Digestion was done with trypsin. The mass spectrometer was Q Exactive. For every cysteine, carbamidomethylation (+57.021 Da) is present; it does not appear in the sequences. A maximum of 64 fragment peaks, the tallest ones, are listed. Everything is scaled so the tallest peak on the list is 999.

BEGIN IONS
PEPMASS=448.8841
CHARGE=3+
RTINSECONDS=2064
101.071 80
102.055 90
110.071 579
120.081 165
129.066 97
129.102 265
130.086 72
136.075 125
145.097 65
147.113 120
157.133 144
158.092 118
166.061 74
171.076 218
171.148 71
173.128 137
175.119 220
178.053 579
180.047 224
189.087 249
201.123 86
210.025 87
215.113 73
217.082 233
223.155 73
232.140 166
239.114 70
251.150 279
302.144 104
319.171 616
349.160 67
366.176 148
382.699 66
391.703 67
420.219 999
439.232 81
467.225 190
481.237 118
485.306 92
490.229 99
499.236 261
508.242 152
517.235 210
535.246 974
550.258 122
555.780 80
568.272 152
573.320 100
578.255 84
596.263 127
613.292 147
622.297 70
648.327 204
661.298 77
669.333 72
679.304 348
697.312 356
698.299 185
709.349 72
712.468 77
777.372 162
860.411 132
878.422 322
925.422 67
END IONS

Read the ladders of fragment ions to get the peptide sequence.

Precursor m/z 448.8841, charge 3+, neutral mass 1343.630 Da.

y ions: C-terminus first, starting mass water plus a proton (19.018):
y1 175.119: +156.101 = R
y2 232.140: +57.021 = G
y3 319.171: +87.031 = S
y4 420.219: +101.048 = T
y5 535.246: +115.027 = D
y6 648.327: +113.081 = L/I
y7 777.372: +129.045 = E
y8 878.422: +101.050 = T
Last y -> MH+ (whole peptide): 466.22 = an unresolved gap

Starting from a proton (1.007), the b series reads from the N-terminus:
b2 217.082: +216.075 = perhaps D + T, or E + S (order unknown)
b4 467.225: +250.143 = perhaps H + L/I (order unknown)
b5 568.272: +101.047 = T
b6 697.312: +129.040 = E
b8 925.422: +228.110 = perhaps D + L/I, or E + V, or M + P (order unknown)

Result: {216.075}{250.143}TELDTSGR, incomplete where a mass is shown. Each L may be isoleucine.

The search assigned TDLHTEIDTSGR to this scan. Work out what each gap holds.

- TD: calculated 216.075, observed 216.075
- LH: calculated 250.143, observed 250.143
Calculated mass 1343.632 Da; observed 1343.630 Da.

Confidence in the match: 99%
Annotation:
- y1+, 175.119
- y2+, 232.140
- y3+, 319.171
- y4+, 420.219
- y5+, 535.246
- y6+, 648.327
- y7+, 777.372
- y8+, 878.422
- y9++, 508.242
- y11++, 622.297
- b2+, 217.082
- b4+, 467.225
- b5+, 568.272
- b6+, 697.312
- b6++, 349.160
- b8+, 925.422
- y1-NH3+, 158.092
- y2-NH3+, 215.113
- y3-NH3+, 302.144
- y5-H2O+, 517.235
- y8-H2O+, 860.411
- y9-H2O++, 499.236
- y10-H2O++, 555.780
- y11-H2O++, 613.292
- b5-H2O+, 550.258
- b6-H2O+, 679.304
- a2+, 189.087
- a4+, 439.232
- internal LH-CO, 223.155
- internal HT, 239.114
- internal LH, 251.150
- internal DLH, 366.176
- internal LHTE, 481.237
- imm(E), 102.055
- imm(H), 110.071